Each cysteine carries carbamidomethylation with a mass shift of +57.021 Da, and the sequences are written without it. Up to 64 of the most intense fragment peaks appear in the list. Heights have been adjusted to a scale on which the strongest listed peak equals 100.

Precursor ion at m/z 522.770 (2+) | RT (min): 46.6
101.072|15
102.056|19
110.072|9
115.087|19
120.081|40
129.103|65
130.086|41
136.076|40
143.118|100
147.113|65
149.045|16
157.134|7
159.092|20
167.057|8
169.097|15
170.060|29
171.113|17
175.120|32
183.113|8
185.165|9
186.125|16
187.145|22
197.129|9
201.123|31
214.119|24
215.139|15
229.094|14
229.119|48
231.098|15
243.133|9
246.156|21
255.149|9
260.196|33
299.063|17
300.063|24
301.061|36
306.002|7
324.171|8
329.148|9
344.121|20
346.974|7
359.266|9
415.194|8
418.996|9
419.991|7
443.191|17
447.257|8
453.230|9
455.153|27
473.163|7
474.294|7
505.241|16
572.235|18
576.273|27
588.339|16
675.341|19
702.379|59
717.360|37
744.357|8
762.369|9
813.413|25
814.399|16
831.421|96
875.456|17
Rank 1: [+43.0058]-GIENNDVIK (confidence 0.80)
Ion assignments:
immonium E	102.06
y1-H2O	129.10
y1-NH3	130.09
y1	147.11
a2	186.13
b2	214.12
y2	260.20
internal NDV	329.15
internal NND	344.12
y3	359.27
internal NNDV	443.19
internal ENND	473.16
y4	474.29
y5	588.34
y6	702.38
y7-H2O	813.41
y7-NH3	814.40
y7	831.42

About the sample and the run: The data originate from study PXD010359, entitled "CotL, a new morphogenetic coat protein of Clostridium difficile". The sample was obtained from Clostridioides difficile 630. The sample: strain: 630; material: spores; extract: total spore proteins, urea 8 M. Protease for the digest: trypsin. Spectra were acquired by HCD fragmentation; the instrument was Q Exactive HF.